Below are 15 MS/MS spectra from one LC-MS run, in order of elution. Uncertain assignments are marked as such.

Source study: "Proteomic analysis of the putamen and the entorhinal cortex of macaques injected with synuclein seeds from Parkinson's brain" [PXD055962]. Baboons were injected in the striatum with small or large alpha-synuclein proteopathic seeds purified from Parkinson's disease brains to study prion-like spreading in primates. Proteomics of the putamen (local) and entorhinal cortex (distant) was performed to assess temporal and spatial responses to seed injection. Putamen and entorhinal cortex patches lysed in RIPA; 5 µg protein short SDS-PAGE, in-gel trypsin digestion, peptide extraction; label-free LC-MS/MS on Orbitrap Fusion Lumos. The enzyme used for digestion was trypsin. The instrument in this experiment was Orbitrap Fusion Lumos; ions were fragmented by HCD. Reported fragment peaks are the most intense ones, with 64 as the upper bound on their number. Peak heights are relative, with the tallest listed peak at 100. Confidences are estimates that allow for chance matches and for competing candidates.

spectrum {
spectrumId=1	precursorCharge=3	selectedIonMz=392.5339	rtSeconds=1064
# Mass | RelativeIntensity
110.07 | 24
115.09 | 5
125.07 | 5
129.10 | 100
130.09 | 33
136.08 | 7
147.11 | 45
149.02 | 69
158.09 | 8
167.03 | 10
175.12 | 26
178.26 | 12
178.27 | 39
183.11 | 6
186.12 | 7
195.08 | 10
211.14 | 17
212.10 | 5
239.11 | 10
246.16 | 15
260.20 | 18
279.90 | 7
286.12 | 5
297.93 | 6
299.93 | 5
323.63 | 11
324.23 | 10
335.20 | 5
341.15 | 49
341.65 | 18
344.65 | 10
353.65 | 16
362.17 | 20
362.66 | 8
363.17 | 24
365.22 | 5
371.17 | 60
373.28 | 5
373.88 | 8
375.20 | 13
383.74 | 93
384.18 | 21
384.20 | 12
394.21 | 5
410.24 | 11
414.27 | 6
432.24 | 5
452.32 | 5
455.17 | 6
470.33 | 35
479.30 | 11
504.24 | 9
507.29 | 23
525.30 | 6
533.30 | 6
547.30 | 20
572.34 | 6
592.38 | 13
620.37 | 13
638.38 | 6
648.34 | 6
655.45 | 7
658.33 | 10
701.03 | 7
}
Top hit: KLTAEEEEAR, highly likely
Calculated monoisotopic mass: 1174.5830 Da; From protein: Solute carrier family 8 member A2 (SLC8A2, A0A0A0MXD4); Residues whose order the peaks leave open: K1-A4
Peak identities: y1-NH3 (158.09), y1 (175.12), y2 (246.16), y3 (375.20), b4 (414.27), y4 (504.24), b5-H2O (525.30)

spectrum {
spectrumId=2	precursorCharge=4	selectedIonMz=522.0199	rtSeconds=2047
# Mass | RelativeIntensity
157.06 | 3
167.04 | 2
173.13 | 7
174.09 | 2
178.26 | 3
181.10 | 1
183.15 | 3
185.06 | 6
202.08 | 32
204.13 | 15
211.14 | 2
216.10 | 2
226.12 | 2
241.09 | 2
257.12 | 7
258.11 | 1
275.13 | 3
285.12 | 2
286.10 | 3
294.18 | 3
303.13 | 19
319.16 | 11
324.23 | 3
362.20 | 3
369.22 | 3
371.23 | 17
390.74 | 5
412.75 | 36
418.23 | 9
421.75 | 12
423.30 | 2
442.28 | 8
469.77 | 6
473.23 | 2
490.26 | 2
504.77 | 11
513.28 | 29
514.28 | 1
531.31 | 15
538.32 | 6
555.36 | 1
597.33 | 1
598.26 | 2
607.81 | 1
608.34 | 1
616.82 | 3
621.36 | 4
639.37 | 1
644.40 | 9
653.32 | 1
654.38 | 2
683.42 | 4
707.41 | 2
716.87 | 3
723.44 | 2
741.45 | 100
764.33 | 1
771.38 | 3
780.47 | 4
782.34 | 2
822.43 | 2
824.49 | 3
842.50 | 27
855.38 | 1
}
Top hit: SLPHENKPLTLSDYQTNK, about even
Peak identities: a2 (173.13), y3 (362.20), y4-NH3 (473.23), y4 (490.26), y5 (653.32), b13++ (716.87), y7 (855.38)
Further peaks fit a co-eluting peptide: SNTPILVDGK [z=2] - b2 (202.08), y2 (204.13), b3 (303.13), y3 (319.16), y4 (418.23), y5 (531.31), y6 (644.40), y7 (741.45), y8 (842.50)

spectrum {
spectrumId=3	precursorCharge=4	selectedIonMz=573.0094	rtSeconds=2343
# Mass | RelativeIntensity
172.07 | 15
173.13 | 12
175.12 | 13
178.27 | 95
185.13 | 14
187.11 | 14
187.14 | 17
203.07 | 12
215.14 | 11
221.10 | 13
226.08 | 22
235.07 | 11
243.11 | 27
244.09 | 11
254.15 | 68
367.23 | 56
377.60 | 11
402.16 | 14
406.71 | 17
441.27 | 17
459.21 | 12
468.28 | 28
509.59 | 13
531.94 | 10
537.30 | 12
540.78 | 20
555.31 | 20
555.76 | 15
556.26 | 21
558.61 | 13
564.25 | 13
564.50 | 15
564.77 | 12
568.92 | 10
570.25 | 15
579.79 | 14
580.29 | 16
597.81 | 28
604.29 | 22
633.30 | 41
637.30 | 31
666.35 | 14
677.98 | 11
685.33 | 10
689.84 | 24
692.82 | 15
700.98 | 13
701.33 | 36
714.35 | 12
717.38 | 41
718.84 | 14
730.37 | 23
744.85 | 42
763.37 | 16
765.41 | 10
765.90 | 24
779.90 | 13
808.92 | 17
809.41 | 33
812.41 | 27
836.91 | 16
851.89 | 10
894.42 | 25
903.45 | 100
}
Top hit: GNSDQDFFLHENSLHQEGSK, highly likely
Calculated monoisotopic mass: 2288.0094 Da; From protein: Oxidation resistance protein 1 (OXR1, A0A096NYI7); Residues whose order the peaks leave open: G1-N2, S3-Q5, E11-L14, H15-K20
Peak identities: b2 (172.07), y10-H2O++ (555.76), y10-NH3++ (556.26), y10++ (564.77), y11++ (633.30), y6 (685.33), y12++ (689.84), y13++ (763.37), y14++ (836.91), y15++ (894.42)

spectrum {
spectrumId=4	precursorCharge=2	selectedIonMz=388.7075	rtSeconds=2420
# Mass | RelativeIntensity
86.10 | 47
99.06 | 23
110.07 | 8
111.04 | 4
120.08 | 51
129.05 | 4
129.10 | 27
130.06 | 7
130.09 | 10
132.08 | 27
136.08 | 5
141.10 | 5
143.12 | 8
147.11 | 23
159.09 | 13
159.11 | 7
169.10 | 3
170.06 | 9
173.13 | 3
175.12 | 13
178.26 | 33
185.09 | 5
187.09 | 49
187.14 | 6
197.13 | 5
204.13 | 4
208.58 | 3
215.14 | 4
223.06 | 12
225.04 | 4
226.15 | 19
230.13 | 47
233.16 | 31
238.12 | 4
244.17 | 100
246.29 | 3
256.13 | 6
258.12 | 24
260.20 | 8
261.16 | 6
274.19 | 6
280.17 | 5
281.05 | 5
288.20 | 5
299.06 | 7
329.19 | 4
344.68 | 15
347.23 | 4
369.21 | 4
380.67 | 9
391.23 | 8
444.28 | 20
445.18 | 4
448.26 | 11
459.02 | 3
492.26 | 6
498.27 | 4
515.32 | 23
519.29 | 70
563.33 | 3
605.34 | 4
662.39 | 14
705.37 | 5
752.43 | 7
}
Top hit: AWAGFPK, almost certain
Calculated monoisotopic mass: 775.4017 Da; From protein: D-3-phosphoglycerate dehydrogenase (PHGDH, A0A2I3N8E2); Residues whose order the peaks leave open: none
Peak identities: immonium F (120.08), y1-H2O (129.10), y1-NH3 (130.09), y1 (147.11), immonium W (159.09), y2-H2O (226.15), a2 (230.13), y2 (244.17), b2 (258.12), y6-NH3++ (344.68), y3 (391.23), y4 (448.26), y5 (519.29), y6 (705.37)

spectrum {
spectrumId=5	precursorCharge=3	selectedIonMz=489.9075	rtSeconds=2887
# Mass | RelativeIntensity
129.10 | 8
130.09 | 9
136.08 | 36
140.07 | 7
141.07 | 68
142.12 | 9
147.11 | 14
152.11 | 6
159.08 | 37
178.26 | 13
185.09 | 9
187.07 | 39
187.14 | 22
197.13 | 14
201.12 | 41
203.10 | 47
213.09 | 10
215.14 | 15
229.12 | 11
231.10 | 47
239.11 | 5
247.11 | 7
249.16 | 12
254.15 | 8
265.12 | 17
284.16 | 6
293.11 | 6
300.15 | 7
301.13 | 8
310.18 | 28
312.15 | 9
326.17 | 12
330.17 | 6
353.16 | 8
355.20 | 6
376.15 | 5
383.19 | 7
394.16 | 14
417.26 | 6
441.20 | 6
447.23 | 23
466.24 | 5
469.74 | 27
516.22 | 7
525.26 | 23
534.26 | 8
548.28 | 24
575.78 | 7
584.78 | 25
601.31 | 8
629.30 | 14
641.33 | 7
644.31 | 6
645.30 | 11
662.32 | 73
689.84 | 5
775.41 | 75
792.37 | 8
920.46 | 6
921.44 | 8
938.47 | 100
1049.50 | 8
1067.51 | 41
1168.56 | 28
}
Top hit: ADLTEYLNTHYK, almost certain
Calculated monoisotopic mass: 1466.7042 Da; From protein: Cytochrome b-c1 complex subunit 1, mitochondrial (UQCRC1, A0A2I3NGA8); Residues whose order the peaks leave open: A1-D2
Peak identities: y1-H2O (129.10), y1-NH3 (130.09), immonium Y (136.08), y1 (147.11), a2 (159.08), b2 (187.07), internal LT-CO (187.14), internal LT-H2O (197.13), internal DL-CO (201.12), internal TE-CO (203.10), internal TE-H2O (213.09), internal LT (215.14), internal DL (229.12), internal TE (231.10), internal TH (239.11), internal EY-CO (265.12), internal EY (293.11), b3 (300.15), internal HY (301.13), y2 (310.18), internal DLT-H2O (312.15), internal DLT (330.17), internal NTH (353.16), internal TEY-H2O (376.15), b4-H2O (383.19), internal TEY (394.16), y3 (447.23), internal LNTH (466.24), y7++ (469.74), internal NTHY (516.22), y8-H2O++ (525.26), y8++ (534.26), y4 (548.28), y9-H2O++ (575.78), y9++ (584.78), y10++ (641.33), y5-H2O (644.31), y5-NH3 (645.30), y5 (662.32), y11-H2O++ (689.84), y6 (775.41), y7-H2O (920.46), y7-NH3 (921.44), y7 (938.47), y8-H2O (1049.50), y8 (1067.51), y9 (1168.56)

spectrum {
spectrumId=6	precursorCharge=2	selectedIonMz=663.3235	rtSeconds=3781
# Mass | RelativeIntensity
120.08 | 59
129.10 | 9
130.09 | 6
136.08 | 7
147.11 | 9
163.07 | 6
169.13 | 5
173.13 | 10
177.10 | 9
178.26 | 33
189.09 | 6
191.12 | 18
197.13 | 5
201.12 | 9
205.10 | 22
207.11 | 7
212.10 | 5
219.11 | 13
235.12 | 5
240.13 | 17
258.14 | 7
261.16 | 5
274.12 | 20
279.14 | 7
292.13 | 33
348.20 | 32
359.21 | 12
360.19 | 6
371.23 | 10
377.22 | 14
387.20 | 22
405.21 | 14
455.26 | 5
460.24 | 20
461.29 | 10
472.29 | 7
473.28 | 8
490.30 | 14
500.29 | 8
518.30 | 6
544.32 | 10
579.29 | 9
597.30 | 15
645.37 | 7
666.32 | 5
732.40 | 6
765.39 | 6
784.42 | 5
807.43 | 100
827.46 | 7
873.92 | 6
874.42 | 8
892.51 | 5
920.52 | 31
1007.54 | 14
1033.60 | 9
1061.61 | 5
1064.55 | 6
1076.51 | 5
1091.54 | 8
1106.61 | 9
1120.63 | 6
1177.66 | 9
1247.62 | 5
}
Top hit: FSSGYYDFLVK, highly likely
Calculated monoisotopic mass: 1324.6340 Da; From protein: Dolichyl-diphosphooligosaccharide--protein glycosyltransferase subunit 2 (RPN2, A0A096NLX5); Residues whose order the peaks leave open: F1-S2, S3-Y5, Y6-V10
Peak identities: immonium F (120.08), y1-H2O (129.10), y1-NH3 (130.09), immonium Y (136.08), y1 (147.11), a2 (207.11), y6 (784.42), y9 (1091.54)
Further peaks fit a co-eluting peptide: FGSLLPIHPVTSG [z=2] - y2 (163.07), b2 (205.10), b3 (292.13), b4 (405.21), y5 (460.24), b5 (518.30), y6 (597.30), y8 (807.43), y9 (920.52), y10 (1033.60), b10 (1061.61), y11 (1120.63), y12 (1177.66)

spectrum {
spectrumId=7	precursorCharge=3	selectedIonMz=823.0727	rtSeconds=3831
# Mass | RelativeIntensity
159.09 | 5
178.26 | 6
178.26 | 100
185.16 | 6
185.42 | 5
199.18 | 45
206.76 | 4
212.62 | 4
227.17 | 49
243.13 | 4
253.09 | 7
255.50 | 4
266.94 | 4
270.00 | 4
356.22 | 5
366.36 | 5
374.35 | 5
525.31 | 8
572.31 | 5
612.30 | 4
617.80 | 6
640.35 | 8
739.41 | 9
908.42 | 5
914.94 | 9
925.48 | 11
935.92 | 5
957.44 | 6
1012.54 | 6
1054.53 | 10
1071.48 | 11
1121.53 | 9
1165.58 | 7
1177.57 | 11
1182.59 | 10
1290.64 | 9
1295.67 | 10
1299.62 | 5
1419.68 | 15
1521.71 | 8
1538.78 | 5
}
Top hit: ILVSC[Carbamidomethyl]NNQQDLQEWVDHLQK, almost certain
Calculated monoisotopic mass: 2466.1962 Da; From protein: Rho guanine nucleotide exchange factor 7 (ARHGEF7, A0A2I3LIR2); Residues whose order the peaks leave open: S4-Q8, Q9-D10, H17-K20
Peak identities: immonium W (159.09), a2 (199.18), b2 (227.17), internal DH (253.09), y4 (525.31), y5 (640.35), y6 (739.41), y7 (925.48), y8 (1054.53), y17++ (1071.48), y9-NH3 (1165.58), y19++ (1177.57), y9 (1182.59), y10 (1295.67), y12-NH3 (1521.71), y12 (1538.78)

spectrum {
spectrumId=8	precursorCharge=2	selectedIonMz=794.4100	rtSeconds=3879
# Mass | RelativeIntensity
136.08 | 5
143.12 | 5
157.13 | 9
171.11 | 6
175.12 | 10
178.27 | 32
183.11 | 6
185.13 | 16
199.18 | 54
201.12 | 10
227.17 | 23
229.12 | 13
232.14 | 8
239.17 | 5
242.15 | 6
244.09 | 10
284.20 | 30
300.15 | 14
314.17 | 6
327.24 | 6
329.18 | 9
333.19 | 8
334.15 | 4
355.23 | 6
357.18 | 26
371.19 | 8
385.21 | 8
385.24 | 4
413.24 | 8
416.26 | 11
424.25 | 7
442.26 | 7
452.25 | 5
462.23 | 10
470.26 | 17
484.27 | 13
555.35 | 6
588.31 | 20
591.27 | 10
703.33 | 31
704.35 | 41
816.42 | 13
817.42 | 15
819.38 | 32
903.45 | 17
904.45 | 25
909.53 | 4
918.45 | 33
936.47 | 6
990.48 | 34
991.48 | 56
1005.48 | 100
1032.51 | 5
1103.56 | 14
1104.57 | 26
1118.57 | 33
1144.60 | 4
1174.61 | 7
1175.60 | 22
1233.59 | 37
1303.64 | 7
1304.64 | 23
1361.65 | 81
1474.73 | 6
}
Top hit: ILGADISVDLEETGR, almost certain
Calculated monoisotopic mass: 1586.8152 Da; From protein: ATP synthase subunit alpha (ATP5F1A, A0A096MSU0); Residues whose order the peaks leave open: none
Peak identities: internal LG-CO (143.12), internal LG (171.11), y1 (175.12), internal IS-H2O (183.11), a2 (199.18), internal IS (201.12), b2 (227.17), internal DI (229.12), y2 (232.14), internal LGA (242.15), internal GAD (244.09), b3 (284.20), internal ADI (300.15), a4 (327.24), y3 (333.19), b4 (355.23), internal LGAD (357.18), a5 (442.26), b5-H2O (452.25), y4 (462.23), b5 (470.26), y5 (591.27), y6 (704.35), y7 (819.38), y8 (918.45), y9 (1005.48), y10 (1118.57), y11 (1233.59), y12 (1304.64), y13 (1361.65), y14 (1474.73)
Further peaks fit a co-eluting peptide: LAVEALSSLDGDLAGR [z=2] - b2 (185.13), b4 (413.24), y4 (416.26), b5 (484.27), y6 (588.31), y7 (703.33), y8 (816.42), y9 (903.45), y10 (990.48), y11 (1103.56), y12 (1174.61), y13 (1303.64)

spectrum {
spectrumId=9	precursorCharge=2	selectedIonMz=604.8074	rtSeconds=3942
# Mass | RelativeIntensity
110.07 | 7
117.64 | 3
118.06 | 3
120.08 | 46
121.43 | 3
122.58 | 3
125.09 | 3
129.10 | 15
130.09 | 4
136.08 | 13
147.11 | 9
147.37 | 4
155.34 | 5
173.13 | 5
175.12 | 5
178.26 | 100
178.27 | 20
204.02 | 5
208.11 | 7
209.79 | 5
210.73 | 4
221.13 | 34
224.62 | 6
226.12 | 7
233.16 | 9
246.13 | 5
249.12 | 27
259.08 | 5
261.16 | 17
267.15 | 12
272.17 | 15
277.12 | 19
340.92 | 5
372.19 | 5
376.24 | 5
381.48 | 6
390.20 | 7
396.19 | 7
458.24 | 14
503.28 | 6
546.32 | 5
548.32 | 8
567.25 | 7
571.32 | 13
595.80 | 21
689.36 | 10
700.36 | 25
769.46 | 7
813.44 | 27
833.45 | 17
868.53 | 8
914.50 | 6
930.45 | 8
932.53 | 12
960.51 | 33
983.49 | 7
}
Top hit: QPFFWLENK, almost certain
Calculated monoisotopic mass: 1207.6026 Da; From protein: Protein-tyrosine kinase 2-beta (PTK2B, A0A2I3MDU3); Residues whose order the peaks leave open: Q1-P2
Peak identities: immonium F (120.08), y1-H2O (129.10), y1-NH3 (130.09), y1 (147.11), b2-H2O (208.11), b2 (226.12), y2 (261.16), y3-H2O (372.19), y3 (390.20), y4 (503.28), p-H2O++ (595.80), y5 (689.36), b7-H2O (930.45), y7 (983.49)
Further peaks fit a co-eluting peptide: TFFLEIGEPR [z=2] - y1 (175.12), b2 (249.12), y2 (272.17), b3 (396.19), y4 (458.24), y5 (571.32), y6 (700.36), y7 (813.44), y8 (960.51)

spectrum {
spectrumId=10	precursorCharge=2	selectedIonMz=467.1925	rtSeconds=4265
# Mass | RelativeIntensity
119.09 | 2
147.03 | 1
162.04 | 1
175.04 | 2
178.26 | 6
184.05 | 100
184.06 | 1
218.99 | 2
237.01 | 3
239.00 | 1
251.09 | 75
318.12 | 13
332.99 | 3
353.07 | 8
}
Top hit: SYETM[Oxidation]MR, less likely or SYETMM[Oxidation]R, less likely
Peak identities, taking the likeliest candidate: nothing assigned

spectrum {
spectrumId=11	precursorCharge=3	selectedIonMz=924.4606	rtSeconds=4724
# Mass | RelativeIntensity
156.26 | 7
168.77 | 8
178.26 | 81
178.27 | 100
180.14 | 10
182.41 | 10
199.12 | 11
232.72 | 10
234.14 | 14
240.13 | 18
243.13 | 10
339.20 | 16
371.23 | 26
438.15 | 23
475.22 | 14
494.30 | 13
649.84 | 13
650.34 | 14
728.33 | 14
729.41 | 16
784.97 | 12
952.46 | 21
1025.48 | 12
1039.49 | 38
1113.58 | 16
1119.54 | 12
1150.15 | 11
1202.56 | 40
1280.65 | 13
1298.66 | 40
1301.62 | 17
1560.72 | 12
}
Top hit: EKIPLQMEELSTAVYSDDDLFLSK, highly likely
Calculated monoisotopic mass: 2770.3623 Da; From protein: Reticulon (RTN4, A0A096N0R3); Residues whose order the peaks leave open: E1-I3, P4-L10, T12-A13, D19-L20, F21-L22, S23-K24
Peak identities: y2 (234.14), b2-H2O (240.13), internal EL (243.13), internal PLQ (339.20), b3 (371.23), y4 (494.30), b11++ (649.84), b11++ iso1 (650.34), internal PLQMEE (728.33), y8 (952.46), b18++ (1025.48), y9 (1039.49), y10 (1202.56), b11-H2O (1280.65), b11 (1298.66), y11 (1301.62), y14 (1560.72)

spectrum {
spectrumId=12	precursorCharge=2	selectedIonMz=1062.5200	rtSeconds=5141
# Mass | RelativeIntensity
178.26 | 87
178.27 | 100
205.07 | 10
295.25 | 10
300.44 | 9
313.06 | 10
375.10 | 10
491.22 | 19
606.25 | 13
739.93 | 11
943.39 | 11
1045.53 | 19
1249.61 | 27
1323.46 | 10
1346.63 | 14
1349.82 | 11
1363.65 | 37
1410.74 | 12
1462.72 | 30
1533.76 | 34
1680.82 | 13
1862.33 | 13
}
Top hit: GDSALFAVNGFNILVDGGSDR, highly likely
Calculated monoisotopic mass: 2123.0283 Da; From protein: Microtubule associated protein 1A (MAP1A, A0A096NSP2); Residues whose order the peaks leave open: G1-L5, G10-F11, N12-V15, G17-R21
Peak identities: y5 (491.22), y6 (606.25), y10 (1045.53), y12 (1249.61), y13-NH3 (1346.63), y13 (1363.65), y14 (1462.72), y15 (1533.76), y16 (1680.82)

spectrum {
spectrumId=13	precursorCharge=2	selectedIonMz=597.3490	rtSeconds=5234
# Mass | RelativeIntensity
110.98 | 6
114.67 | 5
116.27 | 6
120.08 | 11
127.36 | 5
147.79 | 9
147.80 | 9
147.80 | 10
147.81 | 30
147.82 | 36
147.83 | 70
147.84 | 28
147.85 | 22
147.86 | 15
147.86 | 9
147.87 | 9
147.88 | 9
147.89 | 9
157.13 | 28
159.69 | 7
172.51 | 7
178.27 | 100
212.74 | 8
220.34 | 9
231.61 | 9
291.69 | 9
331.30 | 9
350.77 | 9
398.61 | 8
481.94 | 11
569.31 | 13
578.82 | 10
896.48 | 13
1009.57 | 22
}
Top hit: AILDLVQFFK, highly likely
Calculated monoisotopic mass: 1192.6856 Da; From protein: Glutamate receptor (GRIK2, A0A2I3NDZ4); Residues whose order the peaks leave open: A1-I2, D4-V6, Q7-K10
Peak identities: immonium F (120.08), a2 (157.13), y4 (569.31), y7 (896.48), y8 (1009.57)

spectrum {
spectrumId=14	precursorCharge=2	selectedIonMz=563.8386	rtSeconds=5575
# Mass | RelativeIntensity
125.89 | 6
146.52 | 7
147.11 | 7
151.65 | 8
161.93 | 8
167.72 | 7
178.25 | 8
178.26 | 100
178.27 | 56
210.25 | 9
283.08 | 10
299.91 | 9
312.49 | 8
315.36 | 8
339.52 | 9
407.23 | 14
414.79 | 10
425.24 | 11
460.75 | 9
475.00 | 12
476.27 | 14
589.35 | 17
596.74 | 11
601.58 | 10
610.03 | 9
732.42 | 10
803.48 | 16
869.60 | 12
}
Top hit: [Gln->pyro-Glu]-QVITLLSELK, almost certain
Calculated monoisotopic mass: 1125.6645 Da; From protein: Acetyl-CoA acyltransferase 1 (ACAA1, A0A096NFA1); Residues whose order the peaks leave open: Q1-I3, S7-L9
Peak identities: y1 (147.11), b4-H2O (407.23), b4 (425.24), y4 (476.27), y5 (589.35), y7 (803.48)

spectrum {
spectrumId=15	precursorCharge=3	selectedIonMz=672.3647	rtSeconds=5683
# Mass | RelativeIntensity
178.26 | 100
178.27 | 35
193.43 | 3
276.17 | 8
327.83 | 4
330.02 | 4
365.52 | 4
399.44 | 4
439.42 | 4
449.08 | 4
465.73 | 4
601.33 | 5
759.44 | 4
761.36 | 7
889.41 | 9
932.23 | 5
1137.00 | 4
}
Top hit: SVATLILDSLIQC[Carbamidomethyl]PIDTR, about even
Peak identities: y2 (276.17), y5 (601.33), y6 (761.36), y7 (889.41)